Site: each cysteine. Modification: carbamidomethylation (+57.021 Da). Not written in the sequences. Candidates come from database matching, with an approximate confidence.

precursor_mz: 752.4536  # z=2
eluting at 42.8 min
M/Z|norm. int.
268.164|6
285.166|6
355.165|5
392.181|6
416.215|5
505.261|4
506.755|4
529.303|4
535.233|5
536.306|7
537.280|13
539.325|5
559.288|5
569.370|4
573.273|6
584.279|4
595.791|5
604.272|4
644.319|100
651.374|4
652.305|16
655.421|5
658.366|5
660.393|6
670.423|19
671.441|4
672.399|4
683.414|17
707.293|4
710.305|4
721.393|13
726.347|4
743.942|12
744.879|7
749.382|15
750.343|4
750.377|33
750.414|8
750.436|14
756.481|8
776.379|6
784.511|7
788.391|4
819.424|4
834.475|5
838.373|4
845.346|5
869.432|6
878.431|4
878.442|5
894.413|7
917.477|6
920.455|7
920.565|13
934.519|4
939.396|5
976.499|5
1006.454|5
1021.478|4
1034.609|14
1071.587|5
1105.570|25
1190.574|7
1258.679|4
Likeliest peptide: ALTLANHITAPILR (90%)
Modified residues: none; Bonds covered: 6 of 13; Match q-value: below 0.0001; Observed mass: 1502.893 Da
Peak annotations: 670.423 y6 | 1034.609 y9 | 721.393 b7 | 920.565 y8 | 743.942 precursor-NH3++ | 268.164 b3-H2O | 660.393 y12++ | 834.475 b8 | 569.370 y5

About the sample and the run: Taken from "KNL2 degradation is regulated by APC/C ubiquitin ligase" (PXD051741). Taxonomy: Arabidopsis thaliana. The sample: extract: IgG bead affinity purification, in-gel tryptic digest. enzyme=trypsin. MS used: maXis.